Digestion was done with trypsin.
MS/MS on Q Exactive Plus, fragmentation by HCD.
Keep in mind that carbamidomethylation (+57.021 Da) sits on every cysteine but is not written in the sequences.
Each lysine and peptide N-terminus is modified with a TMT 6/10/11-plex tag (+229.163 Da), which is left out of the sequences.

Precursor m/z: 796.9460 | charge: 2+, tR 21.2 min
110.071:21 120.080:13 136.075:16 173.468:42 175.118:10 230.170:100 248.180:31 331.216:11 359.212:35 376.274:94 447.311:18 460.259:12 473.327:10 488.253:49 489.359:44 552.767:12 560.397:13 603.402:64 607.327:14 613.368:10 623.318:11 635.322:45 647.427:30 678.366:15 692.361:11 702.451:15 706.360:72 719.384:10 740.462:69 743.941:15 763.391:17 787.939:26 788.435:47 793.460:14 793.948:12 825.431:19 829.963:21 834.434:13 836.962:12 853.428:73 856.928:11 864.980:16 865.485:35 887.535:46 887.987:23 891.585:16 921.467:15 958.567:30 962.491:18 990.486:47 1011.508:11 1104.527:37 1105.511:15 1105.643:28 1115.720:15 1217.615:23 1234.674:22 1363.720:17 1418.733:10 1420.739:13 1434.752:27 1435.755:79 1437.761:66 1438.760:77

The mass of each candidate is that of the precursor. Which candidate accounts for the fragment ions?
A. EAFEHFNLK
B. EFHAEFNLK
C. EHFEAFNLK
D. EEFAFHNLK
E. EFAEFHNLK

D.

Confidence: firm, 99%
What each peak is: y_1 +K (376.274), y_2 +L (489.359), y_3 +N (603.402), y_4 +H (740.462), y_5 +F (887.535), y_6 +A (958.567), y_7 +F (1105.643), y_8 +E (1234.674), b_1 +E (359.212), b_2 +E (488.253), b_3 +F (635.322), b_4 +A (706.360), b_5 +F (853.428), b_6 +H (990.486), b_7 +N (1104.527), b_7++ (552.767), b_8 +L (1217.615), a_1 (331.216), a_2 (460.259), a_3 (607.327), a_4 (678.366), a_5 (825.431), a_6 (962.491), parent-H2O++ (787.939), parent-NH3++ (788.435), imm H (110.071), imm F (120.080), cleaved tag (230.170)